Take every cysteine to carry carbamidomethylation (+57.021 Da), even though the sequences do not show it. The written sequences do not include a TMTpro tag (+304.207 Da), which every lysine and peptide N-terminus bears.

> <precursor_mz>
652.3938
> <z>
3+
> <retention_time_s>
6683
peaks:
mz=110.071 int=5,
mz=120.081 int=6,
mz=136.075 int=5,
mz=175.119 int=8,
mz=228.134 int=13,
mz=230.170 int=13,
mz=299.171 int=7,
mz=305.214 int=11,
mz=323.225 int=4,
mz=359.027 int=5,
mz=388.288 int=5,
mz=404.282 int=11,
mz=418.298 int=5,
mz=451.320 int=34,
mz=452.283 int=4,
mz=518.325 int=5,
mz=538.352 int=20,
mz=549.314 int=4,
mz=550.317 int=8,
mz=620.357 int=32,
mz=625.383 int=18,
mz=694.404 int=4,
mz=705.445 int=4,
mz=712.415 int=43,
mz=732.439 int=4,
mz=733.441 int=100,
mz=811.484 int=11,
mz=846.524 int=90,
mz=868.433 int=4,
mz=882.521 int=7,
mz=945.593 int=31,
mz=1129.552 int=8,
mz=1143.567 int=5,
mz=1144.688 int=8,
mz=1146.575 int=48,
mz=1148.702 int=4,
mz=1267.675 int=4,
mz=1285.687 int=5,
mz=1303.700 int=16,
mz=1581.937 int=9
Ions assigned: 228.13 is VQ internal, 299.17 is VQA internal, 305.21 is intact tag, 404.28 is b1, 451.32 is y1, 538.35 is y2, 620.36 is b3, 625.38 is y3, 694.40 is y4-H2O, 705.45 is a4, 712.42 is y4, 733.44 is b4, 811.48 is y5, 846.52 is b5, 882.52 is y6, 945.59 is b6, 1144.69 is b8
Best candidate: VSELIVQAVSSSK, very high
PTMs: only the fixed ones | Backbone bonds with an ion: 11 of 12 | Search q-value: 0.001 | Protein match: Histone H1.1 (H1-1, P43275) | Residues: 42-54 | Species: Mus musculus | Observed mass: 1954.160 Da | Peptide ends: one end was not made by the enzyme | Residues whose order the peaks leave open: S2-E3

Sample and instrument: The sample material stems from Mus musculus. Sample conditions: material: chondrocytes; extract: total protein (unenriched); fraction: 08. Proteolytic enzyme: trypsin. Spectrometer: Orbitrap Fusion Lumos.